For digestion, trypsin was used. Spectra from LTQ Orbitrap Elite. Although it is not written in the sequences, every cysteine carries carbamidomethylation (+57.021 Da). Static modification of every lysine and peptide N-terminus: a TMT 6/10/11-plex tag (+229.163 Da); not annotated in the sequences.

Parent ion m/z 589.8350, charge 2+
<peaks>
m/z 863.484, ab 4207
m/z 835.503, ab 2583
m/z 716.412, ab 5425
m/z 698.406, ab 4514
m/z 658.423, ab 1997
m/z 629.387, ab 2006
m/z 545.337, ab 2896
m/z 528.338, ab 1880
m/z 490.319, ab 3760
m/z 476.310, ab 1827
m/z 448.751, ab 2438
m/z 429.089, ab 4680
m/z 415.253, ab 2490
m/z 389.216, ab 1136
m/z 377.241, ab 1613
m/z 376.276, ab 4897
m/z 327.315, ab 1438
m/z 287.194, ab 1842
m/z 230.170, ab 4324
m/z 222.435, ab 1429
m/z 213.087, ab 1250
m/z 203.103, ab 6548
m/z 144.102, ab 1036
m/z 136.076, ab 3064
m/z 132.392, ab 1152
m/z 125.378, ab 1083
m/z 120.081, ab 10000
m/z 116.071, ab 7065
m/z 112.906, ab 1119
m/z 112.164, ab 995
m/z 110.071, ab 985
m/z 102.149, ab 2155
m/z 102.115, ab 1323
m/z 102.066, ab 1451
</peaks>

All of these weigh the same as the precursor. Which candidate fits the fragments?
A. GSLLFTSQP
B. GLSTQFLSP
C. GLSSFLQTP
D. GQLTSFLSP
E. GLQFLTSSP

Choice D, GQLTSFLSP. Count of matched b and y ions: 2 for A, 5 for B, 2 for C, 8 for D and 4 for E.

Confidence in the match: confident
Peak identities:
ion	m/z
y_1	116.071
imm(F)	120.081
y_2	203.103
intact tag	230.170
b_1	287.194
b_2	415.253
b_3	528.338
b_4	629.387
b_5-H2O	698.406
b_5	716.412
b_6	863.484